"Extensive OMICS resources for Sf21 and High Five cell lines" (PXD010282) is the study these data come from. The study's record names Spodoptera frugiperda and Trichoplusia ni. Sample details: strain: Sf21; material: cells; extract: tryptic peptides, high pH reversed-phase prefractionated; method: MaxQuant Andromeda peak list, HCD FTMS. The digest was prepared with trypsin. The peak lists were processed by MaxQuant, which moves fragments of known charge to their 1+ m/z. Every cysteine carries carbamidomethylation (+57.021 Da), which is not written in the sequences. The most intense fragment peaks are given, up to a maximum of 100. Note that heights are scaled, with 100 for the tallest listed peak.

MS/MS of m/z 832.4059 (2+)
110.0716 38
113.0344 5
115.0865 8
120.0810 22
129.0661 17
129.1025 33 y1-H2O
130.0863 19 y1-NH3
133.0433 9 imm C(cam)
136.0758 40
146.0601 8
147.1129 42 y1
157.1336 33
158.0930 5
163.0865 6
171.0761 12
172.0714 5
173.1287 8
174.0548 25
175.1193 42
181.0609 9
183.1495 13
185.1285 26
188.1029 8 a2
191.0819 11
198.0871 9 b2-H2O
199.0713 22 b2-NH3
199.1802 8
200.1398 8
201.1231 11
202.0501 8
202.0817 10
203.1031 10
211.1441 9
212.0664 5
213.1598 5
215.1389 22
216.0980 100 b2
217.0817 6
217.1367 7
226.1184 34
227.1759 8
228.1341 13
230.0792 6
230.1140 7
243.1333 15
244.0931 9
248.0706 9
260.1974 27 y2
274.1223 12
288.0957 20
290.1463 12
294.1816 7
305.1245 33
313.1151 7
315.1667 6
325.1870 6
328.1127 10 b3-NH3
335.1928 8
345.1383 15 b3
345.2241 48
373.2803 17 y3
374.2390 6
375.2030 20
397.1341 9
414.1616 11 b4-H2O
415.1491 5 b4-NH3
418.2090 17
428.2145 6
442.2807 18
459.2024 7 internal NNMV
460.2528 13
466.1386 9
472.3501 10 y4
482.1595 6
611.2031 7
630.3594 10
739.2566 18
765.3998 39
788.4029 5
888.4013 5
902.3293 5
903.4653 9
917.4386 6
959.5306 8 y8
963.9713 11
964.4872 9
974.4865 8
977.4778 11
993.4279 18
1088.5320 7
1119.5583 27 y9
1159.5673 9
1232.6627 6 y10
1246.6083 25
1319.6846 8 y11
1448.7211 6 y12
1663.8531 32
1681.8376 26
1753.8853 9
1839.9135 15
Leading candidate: TNESLCQNNMVILK
Estimated confidence: very likely
Runners-up: n/a
Mods: only the fixed ones
Precursor mass error: -5.8 ppm
Matched intensity: 27%
Source protein: Exportin-1 (LOC118265323, A0A0S2MU13)
Protein's organism: Spodoptera frugiperda